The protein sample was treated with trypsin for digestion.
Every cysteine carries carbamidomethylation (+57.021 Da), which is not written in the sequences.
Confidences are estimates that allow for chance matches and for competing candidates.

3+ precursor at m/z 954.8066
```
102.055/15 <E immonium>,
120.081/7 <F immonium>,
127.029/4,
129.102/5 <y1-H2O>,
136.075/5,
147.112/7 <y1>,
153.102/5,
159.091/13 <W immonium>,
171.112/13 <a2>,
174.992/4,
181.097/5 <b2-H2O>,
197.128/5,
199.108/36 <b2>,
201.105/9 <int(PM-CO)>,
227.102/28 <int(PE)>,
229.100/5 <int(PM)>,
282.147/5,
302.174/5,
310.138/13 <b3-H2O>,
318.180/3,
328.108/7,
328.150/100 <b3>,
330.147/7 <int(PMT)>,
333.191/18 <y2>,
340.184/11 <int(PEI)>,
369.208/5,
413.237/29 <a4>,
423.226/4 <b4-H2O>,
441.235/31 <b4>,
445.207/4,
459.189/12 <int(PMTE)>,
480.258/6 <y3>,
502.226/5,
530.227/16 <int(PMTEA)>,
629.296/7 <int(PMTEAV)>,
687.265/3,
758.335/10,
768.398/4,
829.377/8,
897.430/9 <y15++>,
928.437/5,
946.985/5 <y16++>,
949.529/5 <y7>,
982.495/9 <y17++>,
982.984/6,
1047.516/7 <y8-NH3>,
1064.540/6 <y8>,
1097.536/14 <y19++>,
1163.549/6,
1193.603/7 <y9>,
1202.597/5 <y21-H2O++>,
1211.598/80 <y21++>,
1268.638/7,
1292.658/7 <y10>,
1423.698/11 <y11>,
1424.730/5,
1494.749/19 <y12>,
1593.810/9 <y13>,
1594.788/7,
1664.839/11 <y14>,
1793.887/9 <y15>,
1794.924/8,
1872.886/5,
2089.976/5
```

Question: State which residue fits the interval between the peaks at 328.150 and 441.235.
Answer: The residue matching the gap of 113.085 is leucine or isoleucine (L/I), residue mass 113.084.

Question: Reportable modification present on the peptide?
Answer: Nope.

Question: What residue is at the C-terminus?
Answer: Lysine, i.e. K.

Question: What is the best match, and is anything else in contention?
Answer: TPEIPMTEAVEAVAMVEDRLEAFWK
Conf.: 99%
Alternatives: none found

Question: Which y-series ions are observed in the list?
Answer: y1, y2, y3, y7, y8, y9, y10, y11, y12, y13, y14, y15, y16, y17, y19 and y21.